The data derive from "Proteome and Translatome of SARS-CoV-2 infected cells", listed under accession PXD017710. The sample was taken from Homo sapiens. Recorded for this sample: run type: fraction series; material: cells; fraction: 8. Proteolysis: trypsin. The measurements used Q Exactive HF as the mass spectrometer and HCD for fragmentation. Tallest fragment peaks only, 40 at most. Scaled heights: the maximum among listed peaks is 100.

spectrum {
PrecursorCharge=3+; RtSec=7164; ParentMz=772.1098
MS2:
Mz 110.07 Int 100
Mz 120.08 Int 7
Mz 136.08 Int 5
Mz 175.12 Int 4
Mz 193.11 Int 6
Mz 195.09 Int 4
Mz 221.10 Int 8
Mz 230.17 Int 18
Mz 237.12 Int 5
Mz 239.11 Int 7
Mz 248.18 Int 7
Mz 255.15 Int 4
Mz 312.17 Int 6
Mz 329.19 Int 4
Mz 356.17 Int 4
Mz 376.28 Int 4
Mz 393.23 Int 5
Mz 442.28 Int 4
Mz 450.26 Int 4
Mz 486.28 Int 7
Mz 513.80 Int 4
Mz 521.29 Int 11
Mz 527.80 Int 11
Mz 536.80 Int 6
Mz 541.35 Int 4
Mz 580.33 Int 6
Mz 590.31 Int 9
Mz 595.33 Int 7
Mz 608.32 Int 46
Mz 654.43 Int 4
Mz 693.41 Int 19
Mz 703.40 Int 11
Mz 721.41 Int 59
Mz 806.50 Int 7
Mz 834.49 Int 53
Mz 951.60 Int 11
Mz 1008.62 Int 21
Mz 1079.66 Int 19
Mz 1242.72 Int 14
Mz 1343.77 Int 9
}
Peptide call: (tmt)-YGASLLHTYAGPSLLVLGPR (99%)
Mods: a TMT 6/10/11-plex tag on the N-terminus; Formula: C105[13C]4H173N26[15N]O28; Monoisotopic mass: 2313.3048 Da; Error: +1.2 ppm; Backbone bonds with an ion: 16 of 19; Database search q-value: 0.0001; From protein: Unconventional myosin-XVIIIa (MYO18A, Q92614)
Fragment ions:
| m/z | ion |
|---|---|
| 110.07 | immonium H |
| 136.08 | immonium Y |
| 175.12 | y1 |
| 221.10 | HT-H2O internal |
| 230.17 | tag ion |
| 239.11 | HT internal |
| 255.15 | y2-NH3 |
| 312.17 | y3-NH3 |
| 329.19 | y3 |
| 393.23 | b1 |
| 442.28 | y4 |
| 450.26 | b2 |
| 486.28 | b7++ |
| 521.29 | b3 |
| 527.80 | b8-H2O++ |
| 536.80 | b8++ |
| 541.35 | y5 |
| 580.33 | a4 |
| 590.31 | b4-H2O |
| 608.32 | b4 |
| 654.43 | y6 |
| 693.41 | a5 |
| 703.40 | b5-H2O |
| 721.41 | b5 |
| 806.50 | a6 |
| 834.49 | b6 |
| 951.60 | y9 |
| 1008.62 | y10 |
| 1079.66 | y11 |
| 1242.72 | y12 |
| 1343.77 | y13 |